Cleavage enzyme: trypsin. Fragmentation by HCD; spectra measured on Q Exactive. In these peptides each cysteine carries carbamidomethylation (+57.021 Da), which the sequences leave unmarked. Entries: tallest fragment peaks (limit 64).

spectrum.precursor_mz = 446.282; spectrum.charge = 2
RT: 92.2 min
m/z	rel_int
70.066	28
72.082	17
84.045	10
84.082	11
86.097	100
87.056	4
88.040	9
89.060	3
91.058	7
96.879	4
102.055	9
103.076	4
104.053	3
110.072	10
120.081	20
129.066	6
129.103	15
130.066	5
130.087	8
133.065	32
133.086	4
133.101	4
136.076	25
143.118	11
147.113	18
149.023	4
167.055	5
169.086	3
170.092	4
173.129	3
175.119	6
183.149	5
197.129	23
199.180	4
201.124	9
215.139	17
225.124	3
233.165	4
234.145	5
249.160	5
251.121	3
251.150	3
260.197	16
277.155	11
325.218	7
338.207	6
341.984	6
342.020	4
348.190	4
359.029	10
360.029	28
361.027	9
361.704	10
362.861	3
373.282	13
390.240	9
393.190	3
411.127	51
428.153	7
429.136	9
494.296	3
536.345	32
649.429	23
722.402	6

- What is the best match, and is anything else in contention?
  {"EIIYLLK": "secure, 99%"}

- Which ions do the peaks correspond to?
    84.045 Imm-E-H2O
  84.082 Imm-K-NH3
  86.097 Imm-L/I
  102.055 a1
  129.103 y1-H2O
  130.087 y1-NH3
  136.076 Imm-Y
  147.113 y1
  215.139 a2
  225.124 b2-H2O
  260.197 y2
  325.218 y5++
  338.207 b3-H2O
  373.282 y3
  390.240 internal IIY
  536.345 y4
  649.429 y5